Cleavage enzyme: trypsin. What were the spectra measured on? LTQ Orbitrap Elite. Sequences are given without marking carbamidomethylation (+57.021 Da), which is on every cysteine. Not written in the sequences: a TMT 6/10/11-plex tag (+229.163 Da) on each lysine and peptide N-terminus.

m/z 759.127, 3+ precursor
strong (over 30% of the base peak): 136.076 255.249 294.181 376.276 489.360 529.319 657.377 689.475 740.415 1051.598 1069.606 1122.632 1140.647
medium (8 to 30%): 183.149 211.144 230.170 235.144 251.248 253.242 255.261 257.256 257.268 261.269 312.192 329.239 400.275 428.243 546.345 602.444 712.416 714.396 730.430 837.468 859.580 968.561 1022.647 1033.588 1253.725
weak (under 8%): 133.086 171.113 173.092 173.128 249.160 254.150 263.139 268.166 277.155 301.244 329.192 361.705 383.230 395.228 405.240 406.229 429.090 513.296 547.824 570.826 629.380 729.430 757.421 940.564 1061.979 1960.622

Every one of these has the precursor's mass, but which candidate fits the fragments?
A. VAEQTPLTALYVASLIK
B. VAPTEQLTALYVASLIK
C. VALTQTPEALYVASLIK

A, i.e. VAEQTPLTALYVASLIK.

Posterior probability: 99%
Assigned peaks: 136.076 [immonium Y], 171.113 [int VA], 173.092 [int TA], 183.149 [int PL-CO], 211.144 [int PL], 230.170 [intact tag], 235.144 [int YV-CO], 249.160 [int LY-CO], 263.139 [int YV], 277.155 [int LY], 294.181 [int TPL-H2O], 301.244 [a1], 312.192 [int TPL], 329.239 [b1], 376.276 [y1], 383.230 [int PLTA], 400.275 [b2], 489.360 [y2], 529.319 [b3], 602.444 [y3], 629.380 [a4], 657.377 [b4], 689.475 [y4], 740.415 [b5-H2O], 837.468 [b6-H2O], 859.580 [y6], 940.564 [a7], 968.561 [b7], 1022.647 [y7], 1051.598 [b8-H2O], 1069.606 [b8], 1122.632 [b9-H2O], 1140.647 [b9], 1253.725 [b10]